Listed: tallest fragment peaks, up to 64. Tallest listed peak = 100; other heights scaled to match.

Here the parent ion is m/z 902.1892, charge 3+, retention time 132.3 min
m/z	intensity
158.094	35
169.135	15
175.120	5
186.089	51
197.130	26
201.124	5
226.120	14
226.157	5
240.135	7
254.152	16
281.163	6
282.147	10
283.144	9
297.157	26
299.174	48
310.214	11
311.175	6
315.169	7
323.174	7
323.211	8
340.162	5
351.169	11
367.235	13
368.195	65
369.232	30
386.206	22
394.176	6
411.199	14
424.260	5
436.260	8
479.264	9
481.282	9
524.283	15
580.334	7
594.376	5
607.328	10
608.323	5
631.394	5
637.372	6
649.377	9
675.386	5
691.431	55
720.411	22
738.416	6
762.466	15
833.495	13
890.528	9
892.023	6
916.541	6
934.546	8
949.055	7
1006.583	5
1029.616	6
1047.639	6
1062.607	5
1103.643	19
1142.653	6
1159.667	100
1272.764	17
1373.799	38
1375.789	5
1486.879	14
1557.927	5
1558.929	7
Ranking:
#1 NAISLPVIGGPQALTLPTAQAPPKPPR, 99%
Modified residues: none
Monoisotopic mass: 2703.5436 Da
Share of listed intensity explained: 76%
Bond coverage: 18 of 26
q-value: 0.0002
Protein: Cdc42 effector protein 2 (CDC42EP2, O14613)
Location: 106-132
Organism: Homo sapiens
Measured neutral mass: 2703.546 Da
Assignments:
158.094 a2+
169.135 int(PV-CO)
175.120 y1+
186.089 b2+
197.130 int(PV)
201.124 int(IS)
226.120 int(PQ)
226.157 int(PK)
281.163 b3-H2O+
282.147 b3-NH3+
283.144 int(GPQ)
297.157 int(PQA)
299.174 b3+
310.214 int(LPV)
323.211 int(PPK)
340.162 int(GGPQ)
367.235 int(PVIG)
368.195 b4-H2O+
369.232 y3+
386.206 b4+
424.260 int(PVIGG)
481.282 y9++
580.334 y11++
594.376 y5+
691.431 y6+
762.466 y7+
890.528 y8+
892.023 y17++
1062.607 y10+
1103.643 y22++
1142.653 y11-NH3+
1159.667 y11+
1272.764 y12+
1373.799 y13+
1486.879 y14+
1557.927 y15+
1558.929 y15+ M+1

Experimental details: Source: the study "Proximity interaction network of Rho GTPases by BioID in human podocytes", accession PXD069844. Species: Homo sapiens. Sample conditions: material: immortalized podocytes, streptavidin pulldown; treatment: BioID bait Cdc42; genotype: nucleotide-free mutant. The proteins underwent trypsin digestion. Instrument: Orbitrap Fusion.